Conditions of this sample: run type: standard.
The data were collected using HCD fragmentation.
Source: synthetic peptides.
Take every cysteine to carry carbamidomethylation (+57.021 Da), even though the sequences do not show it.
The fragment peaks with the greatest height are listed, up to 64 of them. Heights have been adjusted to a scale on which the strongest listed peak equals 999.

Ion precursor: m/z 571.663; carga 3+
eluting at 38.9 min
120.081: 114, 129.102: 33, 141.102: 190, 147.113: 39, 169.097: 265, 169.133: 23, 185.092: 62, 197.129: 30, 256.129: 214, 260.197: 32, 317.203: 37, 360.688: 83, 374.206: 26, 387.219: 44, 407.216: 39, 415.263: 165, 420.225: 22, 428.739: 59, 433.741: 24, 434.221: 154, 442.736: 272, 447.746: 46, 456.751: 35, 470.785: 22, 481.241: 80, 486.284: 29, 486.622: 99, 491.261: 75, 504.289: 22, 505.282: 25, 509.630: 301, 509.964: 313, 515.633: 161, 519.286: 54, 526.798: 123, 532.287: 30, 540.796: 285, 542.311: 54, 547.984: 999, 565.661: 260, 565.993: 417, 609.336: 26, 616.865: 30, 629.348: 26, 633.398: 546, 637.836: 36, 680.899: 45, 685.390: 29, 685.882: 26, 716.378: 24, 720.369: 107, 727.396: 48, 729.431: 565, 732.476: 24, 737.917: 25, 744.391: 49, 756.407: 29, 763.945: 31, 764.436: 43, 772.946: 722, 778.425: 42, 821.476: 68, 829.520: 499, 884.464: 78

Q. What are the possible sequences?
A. APSPQKFQPVPYILK
Match confidence: almost certain, 99%

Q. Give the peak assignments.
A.
147.113: y1
260.197: y2
633.398: y5
317.203: y5²⁺
829.520: y7
415.263: y7²⁺
680.899: y11²⁺
729.431: y12²⁺
486.622: y12³⁺
772.946: y13²⁺
515.633: y13³⁺
821.476: y14²⁺
547.984: y14³⁺
169.097: b2
256.129: b3
481.241: b5
609.336: b6
756.407: b7
884.464: b8
442.736: b8²⁺
491.261: b9²⁺
540.796: b10²⁺
727.396: b13²⁺
129.102: y1-H2O
763.945: y13-H2O²⁺
764.436: y13-NH3²⁺
434.221: b8-NH3²⁺
532.287: b10-NH3²⁺
141.102: a2
565.661: precursor-H2O³⁺
565.993: precursor-NH3³⁺
169.133: internal PV-CO
185.092: internal PS
197.129: internal PV
374.206: internal PYI
120.081: imm. F